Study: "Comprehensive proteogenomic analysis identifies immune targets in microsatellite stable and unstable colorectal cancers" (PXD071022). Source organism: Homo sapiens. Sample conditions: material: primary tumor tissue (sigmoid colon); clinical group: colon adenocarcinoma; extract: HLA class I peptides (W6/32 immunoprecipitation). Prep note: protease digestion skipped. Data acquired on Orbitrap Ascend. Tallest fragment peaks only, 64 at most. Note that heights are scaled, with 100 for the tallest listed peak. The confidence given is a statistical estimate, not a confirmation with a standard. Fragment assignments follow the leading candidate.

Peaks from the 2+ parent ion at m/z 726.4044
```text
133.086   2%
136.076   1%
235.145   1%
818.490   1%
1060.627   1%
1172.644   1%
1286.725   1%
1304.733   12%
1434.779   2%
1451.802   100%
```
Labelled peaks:
ion	m/z
y6	818.490
y8 +LE	1060.627
b10	1286.725
y9-NH3	1172.644
a2	235.145
parent	1451.802
imm. Y	136.076
Peptide call: VYELERILNRF
Estimated probability: 0.90
Not ruled out: none
Modifications: none; Explained intensity: 88%; Bonds covered: 3 of 10; Protein match: DNA-directed RNA polymerase I subunit RPA1 (POLR1A, O95602); Protein positions: 135-145; Protein's organism: Homo sapiens; Observed mass: 1450.794 Da; Order not shown by the fragments: V1-E3, L4-E5, R6-R10